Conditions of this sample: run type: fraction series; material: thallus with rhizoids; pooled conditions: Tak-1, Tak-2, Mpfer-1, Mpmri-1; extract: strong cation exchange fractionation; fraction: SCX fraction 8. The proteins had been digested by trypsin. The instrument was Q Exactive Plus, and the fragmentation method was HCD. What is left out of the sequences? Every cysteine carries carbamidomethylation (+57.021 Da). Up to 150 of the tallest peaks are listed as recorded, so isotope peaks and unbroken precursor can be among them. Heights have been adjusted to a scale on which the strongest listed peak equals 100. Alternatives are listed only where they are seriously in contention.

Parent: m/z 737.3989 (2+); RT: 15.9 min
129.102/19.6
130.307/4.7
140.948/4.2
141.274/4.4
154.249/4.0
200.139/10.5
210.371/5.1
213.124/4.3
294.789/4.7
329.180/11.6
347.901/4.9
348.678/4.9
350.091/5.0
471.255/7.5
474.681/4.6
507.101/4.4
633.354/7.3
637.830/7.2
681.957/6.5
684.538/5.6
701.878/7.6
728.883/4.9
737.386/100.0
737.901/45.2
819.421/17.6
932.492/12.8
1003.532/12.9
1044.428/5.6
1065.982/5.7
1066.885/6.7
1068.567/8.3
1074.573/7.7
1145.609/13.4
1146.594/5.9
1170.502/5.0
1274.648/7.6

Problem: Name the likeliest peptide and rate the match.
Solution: AKEAAALADTQKEK (confidence 99%)

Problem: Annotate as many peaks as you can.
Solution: 129.102: y1-H2O; 200.139: b2; 329.180: b3; 471.255: b5; 633.354: y5; 637.830: y12++; 701.878: y13++; 728.883: p-NH3++; 819.421: y7; 932.492: y8; 1003.532: y9; 1074.573: y10; 1145.609: y11; 1274.648: y12

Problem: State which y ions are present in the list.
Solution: y5, y7, y8, y9, y10, y11, y12 and y13.

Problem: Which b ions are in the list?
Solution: b2, b3 and b5.

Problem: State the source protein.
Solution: Uncharacterized protein (AXG93_3256s1110, A0A176VM78), residues 427 to 440 (shared; other genes: 1).

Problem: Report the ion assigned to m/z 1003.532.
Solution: The ion y9 gives the peak at m/z 1003.532; it corresponds to the last 9 residues (ALADTQKEK), charge 1+.